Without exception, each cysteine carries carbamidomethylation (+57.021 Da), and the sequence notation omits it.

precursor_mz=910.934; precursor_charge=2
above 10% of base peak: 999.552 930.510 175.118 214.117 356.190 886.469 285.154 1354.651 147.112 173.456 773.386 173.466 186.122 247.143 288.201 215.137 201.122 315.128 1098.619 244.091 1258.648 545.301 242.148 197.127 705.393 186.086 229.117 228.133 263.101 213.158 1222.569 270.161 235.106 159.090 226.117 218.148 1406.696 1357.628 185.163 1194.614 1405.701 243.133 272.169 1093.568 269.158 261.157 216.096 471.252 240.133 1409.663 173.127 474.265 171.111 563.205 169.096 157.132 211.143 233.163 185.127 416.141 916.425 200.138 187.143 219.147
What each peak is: 175.118 [y1]; 235.106 [a2]; 263.101 [b2]; 288.201 [y2]; 416.141 [internal DDNA]; 474.265 [y4]; 545.301 [y5]; 563.205 [b5]; 773.386 [y7]; 886.469 [y8]; 999.552 [y9]; 1098.619 [y10]; 1258.648 [y11]
Candidates:
- FDDNACVLLNNAGELR: 0.98
Molecular formula: C76H121N23O27S; Theoretical neutral mass: 1819.8523 Da; Explained intensity: 25%

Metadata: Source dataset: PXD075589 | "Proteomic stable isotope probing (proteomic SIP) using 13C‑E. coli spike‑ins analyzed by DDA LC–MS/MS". Proteins were cut into peptides with trypsin. Data were collected with HCD fragmentation on Orbitrap Fusion.